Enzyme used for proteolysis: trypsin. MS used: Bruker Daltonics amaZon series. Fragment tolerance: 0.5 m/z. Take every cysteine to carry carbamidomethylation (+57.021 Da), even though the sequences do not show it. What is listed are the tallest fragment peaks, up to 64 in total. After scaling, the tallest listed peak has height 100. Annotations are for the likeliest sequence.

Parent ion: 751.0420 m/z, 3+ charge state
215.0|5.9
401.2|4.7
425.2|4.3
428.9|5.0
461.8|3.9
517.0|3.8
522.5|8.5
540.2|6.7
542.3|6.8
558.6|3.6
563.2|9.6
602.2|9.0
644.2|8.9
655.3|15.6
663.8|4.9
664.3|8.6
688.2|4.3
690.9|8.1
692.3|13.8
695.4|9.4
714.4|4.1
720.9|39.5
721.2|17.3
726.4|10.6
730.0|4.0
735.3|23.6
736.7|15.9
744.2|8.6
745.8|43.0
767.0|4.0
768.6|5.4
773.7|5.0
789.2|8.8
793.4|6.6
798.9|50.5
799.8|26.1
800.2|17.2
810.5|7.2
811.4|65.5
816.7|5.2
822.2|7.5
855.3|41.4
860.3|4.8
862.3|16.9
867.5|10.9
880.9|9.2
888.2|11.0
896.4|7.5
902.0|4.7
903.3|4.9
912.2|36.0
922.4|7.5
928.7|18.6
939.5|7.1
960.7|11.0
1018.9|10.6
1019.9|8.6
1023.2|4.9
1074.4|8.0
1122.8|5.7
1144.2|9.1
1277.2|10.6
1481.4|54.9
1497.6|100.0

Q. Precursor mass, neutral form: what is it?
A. 2250.104 Da, found by subtracting 1.00728 from the m/z and multiplying the difference by 3.

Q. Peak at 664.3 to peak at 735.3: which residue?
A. The gap equals 71.0 and corresponds to alanine (A), which has a residue mass of 71.0.

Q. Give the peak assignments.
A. {"1497.6": "y15+", "811.4": "b8+", "798.9": "y16++", "855.3": "y17++", "720.9": "y14++", "912.2": "y18++", "735.3": "y6+", "655.3": "b6+", "692.3": "y13++", "726.4": "a7+", "1018.9": "y20++", "563.2": "y10++", "664.3": "y5+", "542.3": "b5+", "793.4": "b8-H2O+", "215.0": "b2+", "663.8": "y12++", "401.2": "a4+"}

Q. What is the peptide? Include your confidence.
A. DVDVLIVGGGMAACGTAFEIKK
Reliability: 99%

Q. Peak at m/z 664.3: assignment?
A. What appears at m/z 664.3 is y5+, namely the last 5 residues (FEIKK), charge 1+.

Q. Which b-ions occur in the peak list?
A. b2, b5, b6 and b8.

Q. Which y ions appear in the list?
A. y5, y6, y10, y12, y13, y14, y15, y16, y17, y18 and y20.

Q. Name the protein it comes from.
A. AprA: adenylylsulfate reductase, alpha subunit (aprA, K0ND09), residues 23 to 44.